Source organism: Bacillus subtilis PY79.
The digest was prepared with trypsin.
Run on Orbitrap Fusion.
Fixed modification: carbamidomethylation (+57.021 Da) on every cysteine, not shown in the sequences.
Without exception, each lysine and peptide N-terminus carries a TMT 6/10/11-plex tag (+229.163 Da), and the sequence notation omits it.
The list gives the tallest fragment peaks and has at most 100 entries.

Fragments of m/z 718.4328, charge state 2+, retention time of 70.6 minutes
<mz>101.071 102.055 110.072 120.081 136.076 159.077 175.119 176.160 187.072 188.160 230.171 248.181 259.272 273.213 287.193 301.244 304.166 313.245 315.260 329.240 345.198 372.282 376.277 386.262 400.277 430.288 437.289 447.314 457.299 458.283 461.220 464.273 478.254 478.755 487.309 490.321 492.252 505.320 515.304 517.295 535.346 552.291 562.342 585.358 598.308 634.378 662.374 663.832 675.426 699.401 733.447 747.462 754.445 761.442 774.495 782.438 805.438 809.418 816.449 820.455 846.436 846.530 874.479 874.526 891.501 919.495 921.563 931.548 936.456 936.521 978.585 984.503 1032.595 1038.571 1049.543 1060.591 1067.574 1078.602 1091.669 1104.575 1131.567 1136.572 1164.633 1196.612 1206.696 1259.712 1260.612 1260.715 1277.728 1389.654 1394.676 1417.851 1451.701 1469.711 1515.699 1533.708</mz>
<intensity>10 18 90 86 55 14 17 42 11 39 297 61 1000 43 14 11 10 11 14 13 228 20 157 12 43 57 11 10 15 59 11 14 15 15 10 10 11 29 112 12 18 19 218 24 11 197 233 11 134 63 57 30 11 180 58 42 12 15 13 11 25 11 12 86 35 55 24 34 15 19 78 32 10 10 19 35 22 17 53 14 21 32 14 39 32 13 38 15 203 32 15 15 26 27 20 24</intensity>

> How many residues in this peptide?
Its length is 9 residues.

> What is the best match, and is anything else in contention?
DIGFVIGEK
Posterior probability: 99%
Lower-ranked matches: none

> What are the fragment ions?
whole tag 230.171 | b4 662.374 | b1 345.198 | y3 562.342 | a4 634.378 | b5 761.442 | y1 376.277 | y4 675.426 | b3 515.304 | imm. F 120.081 | b6 874.526 | y7 978.585 | b2 458.283 | y5 774.495 | a2 430.288 | a5 733.447 | y8 1091.669 | b8 1060.591 | b7 931.548 | y2 505.320 | y6 921.563 | imm. E 102.055 | a6 846.530 | a8 1032.595 | int. GFV 304.166 | a3 487.309

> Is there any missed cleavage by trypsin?
Count: 0.

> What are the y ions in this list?
y1, y2, y3, y4, y5, y6, y7 and y8.

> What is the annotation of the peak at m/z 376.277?
The peak at m/z 376.277 is assigned to y1, which represents the last residue (K), charge 1+.